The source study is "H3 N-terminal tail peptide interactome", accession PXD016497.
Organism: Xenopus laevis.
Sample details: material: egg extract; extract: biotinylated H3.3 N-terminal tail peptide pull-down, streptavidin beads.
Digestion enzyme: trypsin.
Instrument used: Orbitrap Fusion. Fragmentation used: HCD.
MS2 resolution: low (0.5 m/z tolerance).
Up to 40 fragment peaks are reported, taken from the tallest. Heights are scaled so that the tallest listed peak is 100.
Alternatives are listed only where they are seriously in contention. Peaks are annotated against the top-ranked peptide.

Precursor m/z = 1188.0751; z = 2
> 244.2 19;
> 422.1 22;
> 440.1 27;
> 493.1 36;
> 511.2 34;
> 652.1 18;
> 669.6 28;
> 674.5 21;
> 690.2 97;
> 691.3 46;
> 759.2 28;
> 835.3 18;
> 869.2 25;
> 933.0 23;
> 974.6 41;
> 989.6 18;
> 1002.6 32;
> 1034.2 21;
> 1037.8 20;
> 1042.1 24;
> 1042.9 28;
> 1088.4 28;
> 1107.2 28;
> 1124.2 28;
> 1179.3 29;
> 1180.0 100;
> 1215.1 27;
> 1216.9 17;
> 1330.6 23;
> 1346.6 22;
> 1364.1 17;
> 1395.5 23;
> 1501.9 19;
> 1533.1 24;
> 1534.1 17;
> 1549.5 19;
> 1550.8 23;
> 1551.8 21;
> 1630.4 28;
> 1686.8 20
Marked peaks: 690.2 is y6; 974.6 is y9 +VGK; 1088.4 is y10 +N; 933.0 is y16 2+; 1042.1 is y18 2+ +FA; 440.1 is b3 +EYF; 511.2 is b4 +A; 1346.6 is y12-NH3; 422.1 is b3-H2O; 493.1 is b4-H2O; 1179.3 is precursor-H2O 2+; 1180.0 is precursor-NH3 2+; 691.3 is y6 isotope
Best hit: EYFAWEGEFKNVGKPFNQGK 90%
Error: -1.1 ppm | Cleavages seen: 6 of 19 | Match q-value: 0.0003 | Measured neutral mass: 2374.136 Da | Order taken from the database: E1-Y2, W5-K10, V12-K14, P15-K20